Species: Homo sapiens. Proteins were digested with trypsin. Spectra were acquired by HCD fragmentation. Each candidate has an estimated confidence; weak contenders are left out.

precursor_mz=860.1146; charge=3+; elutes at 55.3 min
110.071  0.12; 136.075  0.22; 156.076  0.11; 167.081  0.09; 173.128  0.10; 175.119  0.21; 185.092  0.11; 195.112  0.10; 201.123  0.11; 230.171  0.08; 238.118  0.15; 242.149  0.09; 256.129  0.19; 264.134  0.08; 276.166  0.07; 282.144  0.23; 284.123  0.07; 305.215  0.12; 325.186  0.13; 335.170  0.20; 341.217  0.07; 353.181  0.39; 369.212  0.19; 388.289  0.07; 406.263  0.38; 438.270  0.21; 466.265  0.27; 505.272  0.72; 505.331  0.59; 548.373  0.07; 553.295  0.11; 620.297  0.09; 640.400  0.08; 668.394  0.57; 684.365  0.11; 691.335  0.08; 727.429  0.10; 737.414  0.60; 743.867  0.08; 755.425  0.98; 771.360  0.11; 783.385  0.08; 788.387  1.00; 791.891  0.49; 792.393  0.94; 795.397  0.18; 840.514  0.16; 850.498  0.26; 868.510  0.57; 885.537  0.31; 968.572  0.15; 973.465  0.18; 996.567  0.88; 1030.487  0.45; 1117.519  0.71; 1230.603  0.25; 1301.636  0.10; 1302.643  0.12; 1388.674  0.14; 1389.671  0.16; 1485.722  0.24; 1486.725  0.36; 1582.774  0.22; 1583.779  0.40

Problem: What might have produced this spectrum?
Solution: [+304.2071]-TVYSLQPPSALSGGQPADTQTR (near certain)

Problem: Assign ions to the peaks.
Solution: imm Y 136.08; PS-H2O internal 167.08; SL-CO internal 173.13; y1 175.12; PS internal 185.09; PP internal 195.11; SL internal 201.12; PSA-H2O internal 238.12; LQ internal 242.15; PSA internal 256.13; PPS-H2O internal 264.13; y2 276.17; PPS internal 282.14; PAD internal 284.12; cleaved tag 305.22; PPSA internal 353.18; PSAL internal 369.21; b1 406.26; PPSAL internal 466.27; y4 505.27; b2 505.33; PPSALS internal 553.30; y5 620.30; a3 640.40; b3 668.39; y6 691.34; a4 727.43; b4-H2O 737.41; b4 755.43; y7-NH3 771.36; y16-NH3++ 783.39; y7 788.39; y16++ 791.89; y16++ 13C 792.39; a5 840.51; b5-H2O 850.50; b5 868.51; a6 968.57; y9 973.47; b6 996.57; y10 1030.49; y11 1117.52; y12 1230.60; y13 1301.64; y13 13C 1302.64; y14 1388.67; y14 13C 1389.67; y15 1485.72; y15 13C 1486.73; y16 1582.77; y16 13C 1583.78